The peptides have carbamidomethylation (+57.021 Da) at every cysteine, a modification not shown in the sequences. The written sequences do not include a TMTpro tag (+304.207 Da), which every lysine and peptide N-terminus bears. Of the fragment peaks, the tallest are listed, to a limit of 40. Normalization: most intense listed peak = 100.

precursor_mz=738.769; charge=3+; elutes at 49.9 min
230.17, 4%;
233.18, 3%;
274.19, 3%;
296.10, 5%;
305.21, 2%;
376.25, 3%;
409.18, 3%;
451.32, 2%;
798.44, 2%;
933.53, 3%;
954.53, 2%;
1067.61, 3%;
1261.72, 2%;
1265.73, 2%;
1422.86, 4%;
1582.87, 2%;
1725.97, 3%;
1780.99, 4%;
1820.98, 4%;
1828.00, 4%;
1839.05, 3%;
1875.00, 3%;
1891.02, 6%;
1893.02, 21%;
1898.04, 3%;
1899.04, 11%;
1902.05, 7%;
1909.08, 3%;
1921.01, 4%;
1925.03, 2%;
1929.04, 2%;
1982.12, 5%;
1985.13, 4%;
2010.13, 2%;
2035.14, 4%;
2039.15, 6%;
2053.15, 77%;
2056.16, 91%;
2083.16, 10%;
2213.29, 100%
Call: no confident match
Neutral mass: 2213.285 Da

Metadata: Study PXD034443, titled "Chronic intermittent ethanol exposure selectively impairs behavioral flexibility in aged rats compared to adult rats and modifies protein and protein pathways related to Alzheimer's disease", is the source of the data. Species of origin: Rattus norvegicus. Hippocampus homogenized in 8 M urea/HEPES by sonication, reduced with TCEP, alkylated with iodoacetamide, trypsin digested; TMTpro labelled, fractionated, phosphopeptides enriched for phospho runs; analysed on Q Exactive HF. Sample conditions: material: hippocampus; time: aged (70 weeks old at start); tmt mix: ethanol gavage and water gavage rats; fraction: 13. Proteolysis was carried out with trypsin. The peptides were measured on Q Exactive HF.